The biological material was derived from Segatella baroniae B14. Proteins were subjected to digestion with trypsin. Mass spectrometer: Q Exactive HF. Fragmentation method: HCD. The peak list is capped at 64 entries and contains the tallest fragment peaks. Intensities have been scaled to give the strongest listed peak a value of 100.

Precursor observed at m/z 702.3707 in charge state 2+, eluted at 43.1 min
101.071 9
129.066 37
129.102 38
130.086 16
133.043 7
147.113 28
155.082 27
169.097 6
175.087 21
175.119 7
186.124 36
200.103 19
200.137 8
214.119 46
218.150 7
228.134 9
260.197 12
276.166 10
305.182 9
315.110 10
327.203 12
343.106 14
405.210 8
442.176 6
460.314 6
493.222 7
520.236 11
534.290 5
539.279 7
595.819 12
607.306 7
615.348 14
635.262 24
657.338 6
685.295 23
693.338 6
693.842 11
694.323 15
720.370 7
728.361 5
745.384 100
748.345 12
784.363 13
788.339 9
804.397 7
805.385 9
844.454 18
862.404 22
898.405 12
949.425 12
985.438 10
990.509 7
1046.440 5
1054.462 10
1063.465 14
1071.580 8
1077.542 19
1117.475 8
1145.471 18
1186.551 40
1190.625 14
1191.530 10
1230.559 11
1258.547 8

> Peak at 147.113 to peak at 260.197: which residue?
The gap equals 113.084 and corresponds to leucine or isoleucine (L/I), which has a residue mass of 113.084.

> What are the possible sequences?
NVLSKDDGDVTIK
How sure: secure, 99%

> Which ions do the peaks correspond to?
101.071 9 unknown
129.066 37 unknown
129.102 38 y1-H2O
130.086 16 y1-NH3
133.043 7 unknown
147.113 28 y1
155.082 27 unknown
169.097 6 unknown
175.087 21 unknown
175.119 7 unknown
186.124 36 a2
200.103 19 unknown
200.137 8 unknown
214.119 46 b2
218.150 7 unknown
228.134 9 unknown
260.197 12 y2
276.166 10 unknown
305.182 9 unknown
315.110 10 unknown
327.203 12 b3
343.106 14 unknown
405.210 8 unknown
442.176 6 unknown
460.314 6 y4
493.222 7 unknown
520.236 11 unknown
534.290 5 unknown
539.279 7 y10++
595.819 12 y11++
607.306 7 unknown
615.348 14 unknown
635.262 24 unknown
657.338 6 unknown
685.295 23 unknown
693.338 6 unknown
693.842 11 unknown
694.323 15 unknown
720.370 7 unknown
728.361 5 unknown
745.384 100 unknown
748.345 12 unknown
784.363 13 unknown
788.339 9 unknown
804.397 7 unknown
805.385 9 unknown
844.454 18 unknown
862.404 22 unknown
898.405 12 unknown
949.425 12 unknown
985.438 10 unknown
990.509 7 y9
1046.440 5 unknown
1054.462 10 unknown
1063.465 14 unknown
1071.580 8 unknown
1077.542 19 y10
1117.475 8 unknown
1145.471 18 unknown
1186.551 40 unknown
1190.625 14 y11
1191.530 10 unknown
1230.559 11 unknown
1258.547 8 unknown

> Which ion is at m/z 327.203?
Assignment for m/z 327.203: b3, i.e. the first 3 residues (NVL), charge 1+.